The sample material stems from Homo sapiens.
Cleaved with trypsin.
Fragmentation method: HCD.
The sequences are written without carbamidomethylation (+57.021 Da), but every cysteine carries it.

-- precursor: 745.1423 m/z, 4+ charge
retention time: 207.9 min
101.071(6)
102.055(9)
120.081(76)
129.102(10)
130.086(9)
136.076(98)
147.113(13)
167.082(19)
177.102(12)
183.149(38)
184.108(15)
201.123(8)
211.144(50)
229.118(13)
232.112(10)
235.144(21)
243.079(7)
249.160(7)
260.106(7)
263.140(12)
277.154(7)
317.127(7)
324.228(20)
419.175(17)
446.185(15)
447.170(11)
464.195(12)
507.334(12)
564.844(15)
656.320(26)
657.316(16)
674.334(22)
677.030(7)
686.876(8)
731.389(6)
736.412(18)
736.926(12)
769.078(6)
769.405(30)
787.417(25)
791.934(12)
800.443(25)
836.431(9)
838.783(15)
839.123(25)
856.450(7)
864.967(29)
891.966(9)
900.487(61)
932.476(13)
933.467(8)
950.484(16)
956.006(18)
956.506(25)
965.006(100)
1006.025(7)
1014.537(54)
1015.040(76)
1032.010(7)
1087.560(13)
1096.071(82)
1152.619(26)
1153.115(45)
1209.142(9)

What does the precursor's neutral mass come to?
Subtract 1.00728 from the m/z and multiply the result by 4: 2976.540 Da.

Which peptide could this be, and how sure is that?
QMGFPLIYVEAEQVEDDRLLRLSQK (99%)

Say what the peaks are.
y1 = 147.113, y8 2+ = 507.334, y9 2+ = 564.844, y11 2+ = 686.876, y12 2+ = 736.412, y13 2+ = 800.443, y14 2+ = 864.967, y15 2+ = 900.487, y16 2+ = 965.006, y17 2+ = 1014.537, y18 2+ = 1096.071, y19 2+ = 1152.619, y20 2+ = 1209.142, y21 3+ = 838.783, b2 = 260.106, b3 = 317.127, b4 = 464.195, b6 = 674.334, b7 = 787.417, b8 = 950.484, y1-H2O = 129.102, y1-NH3 = 130.086, y13-NH3 2+ = 791.934, y14-NH3 2+ = 856.450, y15-NH3 2+ = 891.966, y16-H2O 2+ = 956.006, y16-NH3 2+ = 956.506, y17-NH3 2+ = 1006.025, y18-NH3 2+ = 1087.560, b2-NH3 = 243.079, b4-H2O = 446.185, b4-NH3 = 447.170, b6-H2O = 656.320, b6-NH3 = 657.316, b7-H2O = 769.405, b8-H2O = 932.476, b8-NH3 = 933.467, a1 = 101.071, a2 = 232.112, int. PL-CO = 183.149, int. LS = 201.123, int. PL = 211.144, int. VE = 229.118, int. YV-CO = 235.144, int. IY-CO = 249.160, int. YV = 263.140, int. IY = 277.154, int. PLI = 324.228, Imm-E = 102.055, Imm-F = 120.081, Imm-Y = 136.076, y21 3+ 13C = 839.123, y17 2+ 13C = 1015.040, y19 2+ 13C = 1153.115

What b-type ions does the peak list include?
b2, b3, b4, b6, b7 and b8.